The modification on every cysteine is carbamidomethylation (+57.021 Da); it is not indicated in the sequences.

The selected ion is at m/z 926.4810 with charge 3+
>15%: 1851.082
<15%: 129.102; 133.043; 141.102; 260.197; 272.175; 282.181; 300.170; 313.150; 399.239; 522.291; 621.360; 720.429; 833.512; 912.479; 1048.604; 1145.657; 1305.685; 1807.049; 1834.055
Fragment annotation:
* 260.197 = y2+
* 522.291 = y4+
* 621.360 = y5+
* 720.429 = y6+
* 833.512 = y7+
* 1048.604 = y9+
* 1145.657 = y10+
* 1305.685 = y11+
* 300.170 = b2+
* 399.239 = b3+
* 129.102 = y1-H2O+
* 272.175 = a2+
* 313.150 = internal PSQ
* 133.043 = C(cam) immonium
Top candidate: LWVLDNGISGETSVCPSQIVVFDLK at M+1 [0.50] / LWVLDN(deam)GISGETSVCPSQIVVFDLK [0.35]
Either deamidation, or the instrument picked a heavier isotope.
Organism: Apis mellifera; Observed mass: 2776.421 Da (M+1 peak)

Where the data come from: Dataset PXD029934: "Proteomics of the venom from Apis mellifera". Material from Apis mellifera was analysed. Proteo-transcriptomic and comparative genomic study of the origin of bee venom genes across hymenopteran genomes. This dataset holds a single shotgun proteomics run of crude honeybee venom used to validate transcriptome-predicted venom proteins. Sample details: material: crude venom. Proteolysis was carried out with trypsin. Instrument used: Q Exactive HF-X.